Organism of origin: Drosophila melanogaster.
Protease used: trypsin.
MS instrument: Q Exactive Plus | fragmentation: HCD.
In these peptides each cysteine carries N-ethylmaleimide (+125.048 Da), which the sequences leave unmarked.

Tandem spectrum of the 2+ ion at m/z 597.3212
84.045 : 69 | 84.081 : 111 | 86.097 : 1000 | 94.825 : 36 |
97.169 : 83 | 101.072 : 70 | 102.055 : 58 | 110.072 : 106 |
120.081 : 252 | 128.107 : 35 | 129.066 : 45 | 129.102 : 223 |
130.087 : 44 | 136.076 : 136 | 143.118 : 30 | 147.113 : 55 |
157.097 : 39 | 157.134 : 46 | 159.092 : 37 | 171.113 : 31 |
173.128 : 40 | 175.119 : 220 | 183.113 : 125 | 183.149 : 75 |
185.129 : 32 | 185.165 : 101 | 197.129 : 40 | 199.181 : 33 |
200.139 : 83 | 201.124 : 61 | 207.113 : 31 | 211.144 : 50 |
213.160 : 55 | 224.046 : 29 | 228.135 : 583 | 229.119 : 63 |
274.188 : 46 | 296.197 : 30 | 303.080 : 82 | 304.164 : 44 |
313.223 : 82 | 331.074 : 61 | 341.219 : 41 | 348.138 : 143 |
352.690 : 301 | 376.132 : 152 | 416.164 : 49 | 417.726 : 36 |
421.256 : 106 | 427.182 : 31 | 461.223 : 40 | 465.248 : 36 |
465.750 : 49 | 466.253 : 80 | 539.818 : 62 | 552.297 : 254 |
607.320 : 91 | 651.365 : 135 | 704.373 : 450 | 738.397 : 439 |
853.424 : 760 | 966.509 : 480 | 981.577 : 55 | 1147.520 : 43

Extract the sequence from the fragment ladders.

The precursor is at m/z 597.3212, its charge is 2+, and its neutral mass is 1192.628 Da.

y ladder, read from the C-terminal end, beginning with water plus a proton (19.018):
y1 175.119: +156.101 = R
y2 274.188: +99.069 = V
y3 421.256: +147.068 = F
y4 552.297: +131.041 = M
y5 651.365: +99.068 = V
y6 738.397: +87.032 = S
y7 853.424: +115.027 = D
y8 966.509: +113.085 = L/I
Going from the last y ion to the whole peptide (MH+): 227.13 = tentatively A + R, or L/I + N, or Q + V, order unknown

The b series goes from the N-terminus, and its starting value is a proton (1.007):
b(n) 129.066: +128.059 = tentatively Q, or A + G, order unknown
b(n) 228.135: +99.069 = V
b(n) 341.219: +113.084 = L/I

Sequence with mass gaps: <128.059>VLDSVMFVR. Leu and Ile weigh the same, so both are written L.

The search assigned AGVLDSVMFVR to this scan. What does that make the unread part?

128.059: AG, 128.059 by calculation
Calculated mass 1192.627 Da; observed 1192.628 Da.

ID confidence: very strong
Peak annotations:
86.097	immonium L/I
101.072	a2+
120.081	immonium F
129.066	b2+
129.102	int. GV-CO
157.097	int. GV
175.119	y1+
185.165	int. VL-CO
200.139	a3+
201.124	int. LD-CO
213.160	int. VL
228.135	b3+
229.119	int. LD
274.188	y2+
313.223	a4+
341.219	b4+
421.256	y3+
552.297	y4+
651.365	y5+
738.397	y6+
853.424	y7+
966.509	y8+